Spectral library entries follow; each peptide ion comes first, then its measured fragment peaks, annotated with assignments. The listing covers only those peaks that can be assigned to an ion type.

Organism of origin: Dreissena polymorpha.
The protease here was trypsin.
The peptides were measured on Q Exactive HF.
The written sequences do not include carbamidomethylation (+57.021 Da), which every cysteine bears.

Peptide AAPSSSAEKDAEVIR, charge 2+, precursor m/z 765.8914
(115.09, 55) a2
(143.08, 45) b2
(157.10, 63) internal PS-CO
(175.12, 218) y1
(185.09, 115) internal PS
(387.27, 49) y3
(587.35, 203) y5
(602.81, 204) y11++
(646.33, 214) y12++
(685.85, 57) y13-H2O++
(694.85, 999) y13++
(702.38, 139) y6
(730.37, 105) y14++
(830.47, 169) y7
(959.52, 233) y8
(1030.55, 201) y9
(1117.58, 239) y10
(1204.61, 170) y11
(1291.65, 170) y12
(1388.70, 59) y13
Match confidence: confident, 99%

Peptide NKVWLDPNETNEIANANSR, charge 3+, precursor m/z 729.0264
(159.09, 189) W immonium
(175.12, 254) y1
(184.11, 35) internal PN-CO
(185.09, 38) internal DP-CO
(186.09, 37) internal AN
(212.10, 149) internal PN
(213.09, 35) internal DP
(216.10, 101) internal TN
(226.08, 54) internal NE-H2O
(226.12, 149) b2-NH3
(243.15, 210) b2
(244.09, 107) internal NE
(245.13, 39) y2-NH3
(262.15, 88) y2
(286.15, 91) internal VW
(324.20, 92) b3-H2O
(325.19, 45) b3-NH3
(327.13, 38) internal DPN
(341.15, 125) internal PNE
(342.21, 271) b3
(376.19, 108) y3
(415.20, 32) internal WLD
(442.19, 37) internal PNET
(447.23, 190) y4
(456.17, 45) internal DPNE
(528.29, 102) b4
(544.25, 34) y5-NH3
(561.27, 363) y5
(615.29, 114) y6-NH3
(632.31, 999) y6
(641.38, 163) b5
(685.28, 105) internal PNETNE
(745.39, 480) y7
(756.41, 234) b6
(856.42, 41) y8-H2O
(857.41, 37) y8-NH3
(874.44, 196) y8
(967.49, 40) b8
(971.45, 103) y9-NH3
(988.48, 253) y9
(1072.50, 35) y10-NH3
(1089.53, 166) y10
(1218.56, 41) y11
Match confidence: confident, 99%

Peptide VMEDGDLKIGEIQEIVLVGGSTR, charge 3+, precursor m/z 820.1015
(175.12, 197) y1
(185.17, 91) internal IV-CO
(203.12, 714) a2
(213.16, 87) internal IV
(215.14, 74) internal EI-CO
(231.12, 284) b2
(242.15, 91) internal IQ
(243.13, 115) internal EI
(258.11, 142) internal QE
(261.09, 66) internal ME
(276.17, 84) y2
(300.16, 83) internal IGE
(360.16, 67) b3
(371.19, 120) internal EIQ
(420.22, 191) y4
(460.21, 61) y5-NH3
(477.24, 999) y5
(576.31, 727) y6
(647.24, 78) b6
(689.39, 906) y7
(760.32, 64) b7
(779.38, 127) b14++
(788.46, 916) y8
(888.41, 69) b8
(901.55, 344) y9
(983.48, 154) b9-H2O
(1001.50, 103) b9
(1030.59, 276) y10
(1158.65, 177) y11
(1187.56, 157) b11
(1300.64, 99) b12
(1457.80, 204) y14
(1557.75, 87) b14
(1570.89, 85) y15
Match confidence: confident, 99%